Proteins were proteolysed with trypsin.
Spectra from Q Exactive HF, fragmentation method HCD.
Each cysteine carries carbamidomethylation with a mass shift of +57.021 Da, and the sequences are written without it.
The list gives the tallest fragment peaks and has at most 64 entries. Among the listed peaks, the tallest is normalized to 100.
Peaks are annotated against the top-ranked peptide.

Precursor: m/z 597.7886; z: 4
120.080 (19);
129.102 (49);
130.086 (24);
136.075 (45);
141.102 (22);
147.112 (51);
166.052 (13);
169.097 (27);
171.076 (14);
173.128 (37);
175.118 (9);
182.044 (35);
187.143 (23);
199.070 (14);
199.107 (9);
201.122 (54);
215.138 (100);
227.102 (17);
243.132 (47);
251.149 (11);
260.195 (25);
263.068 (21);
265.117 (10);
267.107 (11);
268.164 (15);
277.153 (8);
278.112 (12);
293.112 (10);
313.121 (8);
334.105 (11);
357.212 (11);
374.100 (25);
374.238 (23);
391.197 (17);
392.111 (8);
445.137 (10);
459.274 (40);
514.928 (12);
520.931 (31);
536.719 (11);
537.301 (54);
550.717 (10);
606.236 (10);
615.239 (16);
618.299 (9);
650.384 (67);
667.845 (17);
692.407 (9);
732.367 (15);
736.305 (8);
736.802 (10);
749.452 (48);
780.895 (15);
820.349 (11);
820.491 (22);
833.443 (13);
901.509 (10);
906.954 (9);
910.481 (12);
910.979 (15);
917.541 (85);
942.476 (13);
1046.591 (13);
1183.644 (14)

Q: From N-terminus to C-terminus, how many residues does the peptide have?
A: The peptide is 20 residues long.

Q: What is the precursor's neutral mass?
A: 2387.125 Da, i.e. (m/z − 1.00728) × 4.

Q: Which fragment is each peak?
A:
147.112	y1+ +K
260.195	y2+ +L
374.238	y3+ +N
537.301	y4+ +Y
650.384	y5+ +L
749.452	y6+ +V
820.491	y7+ +A
917.541	y8+ +P
459.274	y8++
1046.591	y9+ +E
1183.644	y10+ +H
833.443	y14++
906.954	y15++ +M(ox)
942.476	y16++ +A
243.132	b2+ +IE
736.305	b12++
820.349	b14++ +PA
129.102	y1-H2O+
130.086	y1-NH3+
357.212	y3-NH3+
910.481	y16-CH4SO++
215.138	a2+
141.102	internal-PA-CO
169.097	internal-PA
199.107	internal-EP-CO
227.102	internal-EP
251.149	internal-HL
263.068	internal-DM(ox)
267.107	internal-HE
268.164	internal-PAV
277.153	internal-LY
278.112	internal-YN
334.105	internal-DM(ox)A
374.100	internal-EDM(ox)-H2O
391.197	internal-LYN
392.111	internal-EDM(ox)
136.075	Y immonium
736.802	b12++ 13C
910.979	y16-CH4SO++ 13C

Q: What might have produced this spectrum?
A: IEDM(ox)AM(ox)MTHLHEPAVLYNLK
Match probability: 0.85
Competing matches: IEDM(ox)AMM(ox)THLHEPAVLYNLK (confidence 0.10)
Localization is not certain.

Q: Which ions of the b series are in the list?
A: b2, b12 and b14.

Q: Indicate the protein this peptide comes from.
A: Myosin-2 (Myh2, G3UW82), residues 88 to 107; number of other genes with the same peptide: 3.